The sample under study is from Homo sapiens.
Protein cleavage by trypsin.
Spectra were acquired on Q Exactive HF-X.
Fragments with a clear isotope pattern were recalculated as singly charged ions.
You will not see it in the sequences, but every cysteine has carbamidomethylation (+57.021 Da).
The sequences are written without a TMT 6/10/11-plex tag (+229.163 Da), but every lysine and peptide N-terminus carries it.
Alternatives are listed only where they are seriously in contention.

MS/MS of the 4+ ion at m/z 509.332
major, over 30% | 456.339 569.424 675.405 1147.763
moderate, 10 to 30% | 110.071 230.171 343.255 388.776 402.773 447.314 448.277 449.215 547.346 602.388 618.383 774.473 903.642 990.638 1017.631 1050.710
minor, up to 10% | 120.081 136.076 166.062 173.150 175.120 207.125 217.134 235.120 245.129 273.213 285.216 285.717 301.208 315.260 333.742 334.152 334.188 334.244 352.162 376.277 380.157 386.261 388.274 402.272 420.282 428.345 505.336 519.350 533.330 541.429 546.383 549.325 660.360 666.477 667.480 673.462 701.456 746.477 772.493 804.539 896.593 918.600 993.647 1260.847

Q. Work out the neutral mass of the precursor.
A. Mass (neutral) 2033.299 Da, computed as (m/z − 1.00728) × 4.

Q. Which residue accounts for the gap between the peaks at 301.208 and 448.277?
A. The gap equals 147.069 and corresponds to phenylalanine (F), which has a residue mass of 147.068.

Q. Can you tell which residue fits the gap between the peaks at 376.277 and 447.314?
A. Between the peaks lies a gap of 71.037, matching alanine (A), for which the residue mass is 71.037.

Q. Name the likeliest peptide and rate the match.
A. AFVAGVLPFKVAK
Chance of being right: 0.99

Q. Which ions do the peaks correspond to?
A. 1147.763 y(6)+, 675.405 b(5)+, 230.171 whole tag, 547.346 b(3)+, 774.473 b(6)+, 618.383 b(4)+, 1050.710 y(5)+, 448.277 b(2)+, 903.642 y(4)+, 447.314 y(2)+, 602.388 internal PFK, 376.277 y(1)+, 746.477 a(6)+, 546.383 y(3)+, 301.208 b(1)+, 217.134 internal PF-CO, 1260.847 y(7)+, 120.081 imm. F, 519.350 a(3)+, 701.456 internal PFKV, 420.282 a(2)+, 273.213 a(1)+, 772.493 internal PFKVA, 245.129 internal PF, 505.336 internal FK

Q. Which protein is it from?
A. RNA 3'-terminal phosphate cyclase (RTCA, O00442), residues 196 to 208.